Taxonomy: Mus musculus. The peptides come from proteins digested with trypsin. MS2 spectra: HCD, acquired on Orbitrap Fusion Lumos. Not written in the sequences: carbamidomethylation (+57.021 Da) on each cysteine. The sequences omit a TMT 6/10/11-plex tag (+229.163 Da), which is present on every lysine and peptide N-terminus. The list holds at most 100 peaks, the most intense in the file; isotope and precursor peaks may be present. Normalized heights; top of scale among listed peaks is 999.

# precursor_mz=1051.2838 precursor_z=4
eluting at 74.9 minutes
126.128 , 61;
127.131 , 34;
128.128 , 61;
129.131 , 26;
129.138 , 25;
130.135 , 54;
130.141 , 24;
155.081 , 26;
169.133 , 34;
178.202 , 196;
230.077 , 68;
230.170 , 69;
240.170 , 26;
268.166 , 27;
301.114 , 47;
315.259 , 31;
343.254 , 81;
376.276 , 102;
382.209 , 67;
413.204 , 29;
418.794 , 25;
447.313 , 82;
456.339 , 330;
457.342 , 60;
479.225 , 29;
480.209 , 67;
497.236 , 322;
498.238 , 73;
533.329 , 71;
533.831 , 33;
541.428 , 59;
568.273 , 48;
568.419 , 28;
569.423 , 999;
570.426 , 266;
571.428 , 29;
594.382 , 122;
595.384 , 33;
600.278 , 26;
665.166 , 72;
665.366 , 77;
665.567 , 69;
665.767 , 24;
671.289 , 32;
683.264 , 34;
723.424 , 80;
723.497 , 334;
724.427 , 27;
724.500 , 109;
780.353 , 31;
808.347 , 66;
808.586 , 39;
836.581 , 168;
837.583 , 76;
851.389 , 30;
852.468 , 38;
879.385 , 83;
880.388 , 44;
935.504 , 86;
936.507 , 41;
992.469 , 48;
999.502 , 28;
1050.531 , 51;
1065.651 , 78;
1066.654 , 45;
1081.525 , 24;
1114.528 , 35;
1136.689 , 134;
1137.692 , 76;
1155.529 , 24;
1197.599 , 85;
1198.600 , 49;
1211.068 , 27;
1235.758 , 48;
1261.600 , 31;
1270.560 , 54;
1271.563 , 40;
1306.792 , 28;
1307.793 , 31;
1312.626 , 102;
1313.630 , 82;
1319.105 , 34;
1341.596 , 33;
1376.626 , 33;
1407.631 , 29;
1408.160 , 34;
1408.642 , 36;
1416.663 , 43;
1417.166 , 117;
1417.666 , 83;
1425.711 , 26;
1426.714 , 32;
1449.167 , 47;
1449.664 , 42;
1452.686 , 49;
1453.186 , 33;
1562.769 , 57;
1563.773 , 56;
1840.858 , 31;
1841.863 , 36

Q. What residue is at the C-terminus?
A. Lysine, symbol K.

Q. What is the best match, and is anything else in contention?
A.
1. ILIPGINDAVAPVTDEEHALYDHIDFDM[Oxidation]EEFAK - 0.99

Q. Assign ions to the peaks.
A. 569.42 (b3), 723.50 (b5), 456.34 (b2), 497.24 (internal PGIND), 570.43 (b3 isotope), 836.58 (b6), 1136.69 (b9), 594.38 (y3), 724.50 (b5 isotope), 1312.63 (y9-CH4SO), 376.28 (y1), 935.50 (y6-CH4SO), 1197.60 (y8-CH4SO), 1313.63 (y9-CH4SO isotope), 447.31 (y2), 343.25 (b1), 723.42 (y4), 1065.65 (b8), 837.58 (b6 isotope), 1137.69 (b9 isotope), 498.24 (internal PGIND isotope), 230.17 (tag ion), 230.08 (internal ND), 382.21 (internal PGIN), 128.13 (tag reporter), 126.13 (tag reporter), 457.34 (b2 isotope), 541.43 (a3), 1562.77 (y11-CH4SO), 1563.77 (y11-CH4SO isotope), 130.14 (tag reporter), 1050.53 (y7-CH4SO), 1198.60 (y8-CH4SO isotope), 1235.76 (b10), 568.27 (internal PGINDA), 301.11 (internal NDA), 1066.65 (b8 isotope), 936.51 (y6-CH4SO isotope), 808.59 (a6), 852.47 (y5), 1841.86 (y13-CH4SO isotope), 1114.53 (y7), 127.13 (tag reporter), 1376.63 (y9), 1341.60 (y20-H2O²⁺), 595.38 (y3 isotope), 1426.71 (y10-CH4SO isotope), 671.29 (internal PVTDEE), 1307.79 (b11 isotope), 315.26 (a1), 1261.60 (y8), 1840.86 (y13-CH4SO), 413.20 (internal PVTD), 571.43 (b3 2nd isotope), 999.50 (y6), 1306.79 (b11), 724.43 (y4 isotope), 268.17 (internal IPG), 155.08 (internal PG), 129.13 (tag reporter), 1425.71 (y10-CH4SO), 129.14 (tag reporter), 130.14 (tag reporter)

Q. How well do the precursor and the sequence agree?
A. Error in ppm: +2.1 (calculated m/z 1051.2816).